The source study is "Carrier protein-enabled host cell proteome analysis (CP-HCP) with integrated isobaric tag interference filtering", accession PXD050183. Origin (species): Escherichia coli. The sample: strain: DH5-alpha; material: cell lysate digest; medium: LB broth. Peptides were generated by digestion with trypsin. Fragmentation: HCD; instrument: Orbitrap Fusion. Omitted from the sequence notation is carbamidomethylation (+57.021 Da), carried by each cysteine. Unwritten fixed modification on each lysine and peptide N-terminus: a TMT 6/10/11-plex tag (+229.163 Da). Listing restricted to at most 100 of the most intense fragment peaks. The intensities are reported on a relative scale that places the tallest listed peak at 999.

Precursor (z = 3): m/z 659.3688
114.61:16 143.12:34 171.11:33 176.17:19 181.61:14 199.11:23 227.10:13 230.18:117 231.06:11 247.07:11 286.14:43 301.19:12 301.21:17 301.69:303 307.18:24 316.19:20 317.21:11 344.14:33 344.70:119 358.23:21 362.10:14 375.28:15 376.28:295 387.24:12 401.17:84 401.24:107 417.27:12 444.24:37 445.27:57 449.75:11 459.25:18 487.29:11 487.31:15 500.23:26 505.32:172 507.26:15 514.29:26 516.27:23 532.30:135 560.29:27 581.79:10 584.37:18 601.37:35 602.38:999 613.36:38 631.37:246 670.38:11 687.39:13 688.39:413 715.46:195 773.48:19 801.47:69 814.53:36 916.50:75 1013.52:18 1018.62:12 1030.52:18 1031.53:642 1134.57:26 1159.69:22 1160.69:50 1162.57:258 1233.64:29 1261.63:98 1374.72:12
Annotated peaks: {"376.28": "y1+", "505.32": "y2+", "602.38": "y3+", "301.69": "y3++", "715.46": "y4+", "358.23": "y4++", "814.53": "y5+", "317.21": "b1+", "445.27": "b3+", "532.30": "b4+", "631.37": "b5+", "688.39": "b6+", "801.47": "b7+", "916.50": "b8+", "1031.53": "b9+", "1162.57": "b10+", "1261.63": "b11+", "1374.72": "b12+", "487.31": "y2-H2O+", "584.37": "y3-H2O+", "514.29": "b4-H2O+", "613.36": "b5-H2O+", "670.38": "b6-H2O+", "1013.52": "b9-H2O+", "417.27": "a3+", "773.48": "a7+", "1134.57": "a10+", "1233.64": "a11+", "143.12": "GI-CO internal", "171.11": "GI internal", "199.11": "PE-CO internal", "227.10": "PE internal", "231.06": "DD internal", "247.07": "DM internal", "286.14": "GID internal"}
Candidate: SGASVGIDDMVIPEK
How sure: secure, 99%
Elemental formula: C80[13C]8H148N18[15N]2O28S
Monoisotopic mass: 1975.0702 Da
Share of listed intensity explained: 82%
Protein: DNA-directed RNA polymerase subunit beta' (rpoC, P0A8T8)
Protein positions: 635-649
Protein's organism: Escherichia coli
Observed mass: 1975.085 Da